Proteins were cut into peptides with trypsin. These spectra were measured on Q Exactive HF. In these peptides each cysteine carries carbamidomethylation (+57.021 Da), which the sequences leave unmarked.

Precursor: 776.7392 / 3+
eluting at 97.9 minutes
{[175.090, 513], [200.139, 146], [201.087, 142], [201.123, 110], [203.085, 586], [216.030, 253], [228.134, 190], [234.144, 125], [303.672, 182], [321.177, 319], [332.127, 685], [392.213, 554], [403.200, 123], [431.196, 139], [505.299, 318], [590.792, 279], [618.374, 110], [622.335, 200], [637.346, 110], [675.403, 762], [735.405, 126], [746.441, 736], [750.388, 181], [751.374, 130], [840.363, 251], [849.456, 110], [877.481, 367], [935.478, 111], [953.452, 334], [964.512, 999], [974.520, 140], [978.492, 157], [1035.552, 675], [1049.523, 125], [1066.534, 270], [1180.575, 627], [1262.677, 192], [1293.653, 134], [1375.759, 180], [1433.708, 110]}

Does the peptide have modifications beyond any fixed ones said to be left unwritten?
No modifications to list.

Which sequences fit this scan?
MAEVQSGHIINIASMAGLIASSK
Reliability: very strong, 99%

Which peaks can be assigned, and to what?
a2 at 175.090, int(VQ-CO) at 200.139, int(AE) at 201.087, b2 at 203.085, int(VQ) at 228.134, y2 at 234.144, y3 at 321.177, b3 at 332.127, y4 at 392.213, a4 at 403.200, b4 at 431.196, y5 at 505.299, b11++ at 590.792, y7 at 675.403, y8 at 746.441, b8 at 840.363, y9 at 877.481, b9 at 953.452, y10 at 964.512, y11 at 1035.552, b10 at 1066.534, b11 at 1180.575, y13 at 1262.677, b12 at 1293.653, y14 at 1375.759, b14-H2O at 1433.708

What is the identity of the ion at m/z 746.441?
The ion at m/z 746.441 is y8, corresponding to the last 8 residues (AGLIASSK), charge 1+.